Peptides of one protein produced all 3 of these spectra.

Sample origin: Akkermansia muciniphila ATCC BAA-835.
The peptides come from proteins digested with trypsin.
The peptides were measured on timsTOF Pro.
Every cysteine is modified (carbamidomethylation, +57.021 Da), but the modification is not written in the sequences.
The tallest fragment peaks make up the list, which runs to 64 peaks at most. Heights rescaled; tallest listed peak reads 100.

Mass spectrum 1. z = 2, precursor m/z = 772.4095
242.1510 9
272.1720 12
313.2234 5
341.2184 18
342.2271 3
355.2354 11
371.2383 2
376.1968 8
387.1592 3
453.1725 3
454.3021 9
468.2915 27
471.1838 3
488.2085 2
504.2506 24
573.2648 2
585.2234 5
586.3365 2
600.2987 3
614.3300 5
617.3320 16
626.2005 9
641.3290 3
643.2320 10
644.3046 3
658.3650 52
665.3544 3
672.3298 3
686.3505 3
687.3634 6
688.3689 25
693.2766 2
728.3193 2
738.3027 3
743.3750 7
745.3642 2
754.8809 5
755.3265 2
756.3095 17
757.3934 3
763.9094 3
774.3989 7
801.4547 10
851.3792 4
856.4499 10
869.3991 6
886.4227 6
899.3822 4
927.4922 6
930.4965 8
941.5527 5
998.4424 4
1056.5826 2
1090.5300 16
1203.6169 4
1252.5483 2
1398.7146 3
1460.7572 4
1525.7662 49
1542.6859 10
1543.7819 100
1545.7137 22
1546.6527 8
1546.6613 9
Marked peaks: 376.1968 (y3 +NSR) | 504.2506 (y4 +Q) | 617.3320 (y5 +L) | 688.3689 (y6 +A) | 801.4547 (y7 +L) | 930.4965 (y8 +E) | 1090.5300 (y9 +C) | 1203.6169 (y10 +L) | 687.3634 (y12++ +AV) | 242.1510 (b3 +AVA) | 341.2184 (b4 +V) | 454.3021 (b5 +L) | 614.3300 (b6 +C) | 743.3750 (b7 +E) | 856.4499 (b8 +L) | 927.4922 (b9 +A) | 600.2987 (y5-NH3) | 313.2234 (a4) | 586.3365 (a6) | 763.9094 (precursor-NH3++)
First choice: AVAVLCELALQNSR
Certainty: strong

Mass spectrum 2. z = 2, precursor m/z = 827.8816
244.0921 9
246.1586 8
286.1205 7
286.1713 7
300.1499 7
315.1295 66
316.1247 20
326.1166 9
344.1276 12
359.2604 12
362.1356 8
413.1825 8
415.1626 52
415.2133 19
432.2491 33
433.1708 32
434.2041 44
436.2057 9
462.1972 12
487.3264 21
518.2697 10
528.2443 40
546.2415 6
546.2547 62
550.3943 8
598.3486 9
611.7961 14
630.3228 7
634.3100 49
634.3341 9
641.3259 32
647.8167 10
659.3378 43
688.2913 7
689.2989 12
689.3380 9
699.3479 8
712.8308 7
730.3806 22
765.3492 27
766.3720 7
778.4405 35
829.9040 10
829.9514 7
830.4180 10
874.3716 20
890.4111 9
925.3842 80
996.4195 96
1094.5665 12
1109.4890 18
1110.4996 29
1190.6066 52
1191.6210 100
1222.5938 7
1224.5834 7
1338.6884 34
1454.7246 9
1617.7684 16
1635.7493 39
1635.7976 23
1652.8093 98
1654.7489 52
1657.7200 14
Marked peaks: 246.1586 (y2 +AR) | 432.2491 (y4 +SV) | 634.3100 (y6 +SD) | 765.3492 (y7 +M) | 925.3842 (y8 +C) | 996.4195 (y9 +A) | 1109.4890 (y10 +L) | 1222.5938 (y11 +L) | 611.7961 (y11++) | 362.1356 (b3 +EMT) | 433.1708 (b4 +A) | 546.2547 (b5 +L) | 659.3378 (b6 +L) | 730.3806 (b7 +A) | 890.4111 (b8 +C) | 689.3380 (y13-NH3++) | 344.1276 (b3-H2O) | 415.1626 (b4-H2O) | 528.2443 (b5-H2O) | 641.3259 (b6-H2O) | 1654.7489 (precursor)
First choice: EMTALLACMSDSVAR
Certainty: very strong
Another precursor seems to contribute: AQDFPEWYQQVIK (2+), giving 315.1295 (b3) | 359.2604 (y3) | 462.1972 (b4) | 688.2913 (b6) | 778.4405 (y6) | 874.3716 (b7) | 1190.6066 (y9)

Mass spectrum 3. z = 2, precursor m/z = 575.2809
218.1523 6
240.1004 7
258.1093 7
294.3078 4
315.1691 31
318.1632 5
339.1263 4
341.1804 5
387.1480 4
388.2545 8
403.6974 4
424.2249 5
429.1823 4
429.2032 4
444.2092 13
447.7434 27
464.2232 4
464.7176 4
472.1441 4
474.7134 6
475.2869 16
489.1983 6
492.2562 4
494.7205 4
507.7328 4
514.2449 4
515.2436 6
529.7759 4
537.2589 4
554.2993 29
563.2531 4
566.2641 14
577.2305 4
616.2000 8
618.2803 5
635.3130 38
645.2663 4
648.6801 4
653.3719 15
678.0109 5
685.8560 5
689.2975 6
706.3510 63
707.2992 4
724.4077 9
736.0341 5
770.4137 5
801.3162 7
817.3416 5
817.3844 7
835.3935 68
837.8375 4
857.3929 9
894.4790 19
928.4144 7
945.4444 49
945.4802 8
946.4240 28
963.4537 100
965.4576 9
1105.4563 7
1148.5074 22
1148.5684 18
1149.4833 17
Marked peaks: 218.1523 (y2 +AK) | 388.2545 (y4 +GI) | 475.2869 (y5 +S) | 635.3130 (y6 +C) | 318.1632 (y6++) | 706.3510 (y7 +A) | 835.3935 (y8 +E) | 963.4537 (y9 +Q) | 315.1691 (b3 +SVQ) | 444.2092 (b4 +E) | 515.2436 (b5 +A) | 618.2803 (y6-NH3) | 817.3844 (y8-H2O) | 945.4444 (y9-H2O) | 946.4240 (y9-NH3) | 801.3162 (b8-H2O) | 258.1093 (int(QE))
First choice: SVQEACSGIAK
Certainty: very strong

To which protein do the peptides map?
DNA primase (dnaG, B2UM01).

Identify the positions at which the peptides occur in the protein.
EMTALLACMSDSVAR (393-407), AVAVLCELALQNSR (463-476), SVQEACSGIAK (548-558).

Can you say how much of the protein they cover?
The peptides include 40 of the 599 residues of the protein (7%).